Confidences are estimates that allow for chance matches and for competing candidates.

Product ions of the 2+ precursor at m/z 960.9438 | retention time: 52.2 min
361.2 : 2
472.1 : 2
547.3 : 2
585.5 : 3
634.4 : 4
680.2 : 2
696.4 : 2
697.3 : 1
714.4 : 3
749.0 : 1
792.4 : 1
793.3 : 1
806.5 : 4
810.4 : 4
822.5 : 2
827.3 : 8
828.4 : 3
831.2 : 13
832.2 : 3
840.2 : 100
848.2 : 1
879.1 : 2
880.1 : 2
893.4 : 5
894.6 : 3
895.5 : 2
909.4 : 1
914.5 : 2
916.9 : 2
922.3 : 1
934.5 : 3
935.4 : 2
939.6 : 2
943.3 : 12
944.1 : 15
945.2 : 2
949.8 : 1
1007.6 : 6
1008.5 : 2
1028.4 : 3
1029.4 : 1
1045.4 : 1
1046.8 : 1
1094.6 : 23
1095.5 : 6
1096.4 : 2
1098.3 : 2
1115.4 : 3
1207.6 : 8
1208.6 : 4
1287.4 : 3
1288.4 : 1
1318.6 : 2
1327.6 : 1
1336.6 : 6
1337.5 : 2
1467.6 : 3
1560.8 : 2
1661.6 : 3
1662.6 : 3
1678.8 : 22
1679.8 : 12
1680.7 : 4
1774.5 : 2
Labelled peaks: y3 at 361.2, y4 at 547.3, b5 at 585.5, y5 at 634.4, b6 at 714.4, y7 at 806.5, b7-17 at 810.4, b7 at 827.3, b7 iso1 at 828.4, y15-18^2 at 831.2, y15^2 at 840.2, y8 at 893.4, y8 iso1 at 894.6, b8 at 914.5, y9 at 1007.6, y9 iso1 at 1008.5, b9 at 1028.4, b9 iso1 at 1029.4, y10 at 1094.6, y10 iso1 at 1095.5, b10 at 1115.4, y11 at 1207.6, y11 iso1 at 1208.6, b12 at 1287.4, b12 iso1 at 1288.4, y12 at 1336.6, y12 iso1 at 1337.5, y13 at 1467.6, b15 at 1661.6, b15 iso1 at 1662.6, y15 at 1678.8, y15 iso1 at 1679.8
Proposed peptide: NQPNMEISNSGDSWTIK
Probability: 0.99
Theoretical neutral mass: 1919.8683 Da
Error: +2.4 ppm
Intensity explained: 77%
Bond coverage: 12 of 16

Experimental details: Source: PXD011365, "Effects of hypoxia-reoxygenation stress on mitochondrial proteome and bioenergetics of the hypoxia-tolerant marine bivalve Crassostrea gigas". The specimen is from Magallana gigas. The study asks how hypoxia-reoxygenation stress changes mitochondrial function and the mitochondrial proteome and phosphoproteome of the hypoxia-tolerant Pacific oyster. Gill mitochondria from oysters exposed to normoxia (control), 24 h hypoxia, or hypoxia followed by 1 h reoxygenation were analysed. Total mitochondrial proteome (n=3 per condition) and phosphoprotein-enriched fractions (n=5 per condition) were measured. The sample: material: gill mitochondria. The enzyme used for digestion was trypsin. Precursors were fragmented using CID. Low-resolution MS/MS; allow 0.5 m/z on fragment masses.